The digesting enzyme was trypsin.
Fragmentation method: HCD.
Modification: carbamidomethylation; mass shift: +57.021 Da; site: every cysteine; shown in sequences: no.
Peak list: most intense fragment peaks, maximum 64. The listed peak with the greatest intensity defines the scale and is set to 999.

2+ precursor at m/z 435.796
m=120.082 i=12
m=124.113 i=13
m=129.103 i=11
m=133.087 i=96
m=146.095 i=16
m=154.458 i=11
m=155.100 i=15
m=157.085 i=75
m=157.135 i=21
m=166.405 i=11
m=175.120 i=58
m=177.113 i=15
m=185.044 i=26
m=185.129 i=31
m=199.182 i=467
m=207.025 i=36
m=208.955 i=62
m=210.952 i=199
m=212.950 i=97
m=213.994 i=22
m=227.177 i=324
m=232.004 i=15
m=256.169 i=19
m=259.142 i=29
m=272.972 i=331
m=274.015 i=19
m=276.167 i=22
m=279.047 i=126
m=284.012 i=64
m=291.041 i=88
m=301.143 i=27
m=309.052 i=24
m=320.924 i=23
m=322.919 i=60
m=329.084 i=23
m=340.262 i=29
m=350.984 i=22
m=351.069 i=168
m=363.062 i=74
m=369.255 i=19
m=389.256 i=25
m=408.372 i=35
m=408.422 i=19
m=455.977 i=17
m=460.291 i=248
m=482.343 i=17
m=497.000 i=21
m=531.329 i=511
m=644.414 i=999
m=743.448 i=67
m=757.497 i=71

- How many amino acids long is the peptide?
  Residues: 8.

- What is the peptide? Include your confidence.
  LLLAALTR (very strong)

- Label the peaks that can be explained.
  m/z 157.135: internal LA-CO
m/z 175.120: y1+
m/z 185.129: internal LA
m/z 199.182: a2+
m/z 227.177: b2+
m/z 256.169: internal LAA
m/z 259.142: y2-NH3+
m/z 276.167: y2+
m/z 340.262: b3+
m/z 369.255: internal LLAA
m/z 389.256: y3+
m/z 460.291: y4+
m/z 531.329: y5+
m/z 644.414: y6+
m/z 757.497: y7+

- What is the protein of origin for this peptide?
  Armadillo repeat-containing protein 5 (ARMC5, Q96C12), residues 683 to 690.